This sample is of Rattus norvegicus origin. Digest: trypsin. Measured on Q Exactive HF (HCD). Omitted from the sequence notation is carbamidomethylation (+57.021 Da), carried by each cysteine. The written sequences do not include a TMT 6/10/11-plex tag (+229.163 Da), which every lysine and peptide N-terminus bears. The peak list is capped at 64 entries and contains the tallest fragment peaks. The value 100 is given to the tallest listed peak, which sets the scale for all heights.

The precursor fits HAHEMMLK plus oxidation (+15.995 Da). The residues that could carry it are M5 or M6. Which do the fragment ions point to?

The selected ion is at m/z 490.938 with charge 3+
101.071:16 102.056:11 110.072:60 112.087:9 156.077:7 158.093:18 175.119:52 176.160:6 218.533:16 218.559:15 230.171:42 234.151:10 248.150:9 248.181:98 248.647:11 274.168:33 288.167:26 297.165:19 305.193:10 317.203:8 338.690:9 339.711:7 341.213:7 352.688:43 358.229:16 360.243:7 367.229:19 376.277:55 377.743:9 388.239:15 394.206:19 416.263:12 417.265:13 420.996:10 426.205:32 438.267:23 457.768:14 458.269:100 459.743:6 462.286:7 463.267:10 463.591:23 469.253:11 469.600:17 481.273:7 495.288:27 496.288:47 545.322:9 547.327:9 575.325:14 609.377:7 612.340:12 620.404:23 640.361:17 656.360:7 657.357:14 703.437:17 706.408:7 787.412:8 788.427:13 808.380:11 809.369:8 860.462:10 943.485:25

The site is M5: HAHEM[+15.9949]MLK. Supporting ion data: b5++ at 426.205 and y3 at 620.404. Fit: M5, not M6.

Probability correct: 98%
Assignments: 376.28 (y1), 620.40 (y3), 367.23 (b1), 438.27 (b2), 575.33 (b3), 288.17 (b3++), 352.69 (b4++), 426.21 (b5++), 703.44 (y4-CH4SO), 547.33 (a3), 102.06 (immonium E), 110.07 (immonium H), 230.17 (cleaved tag)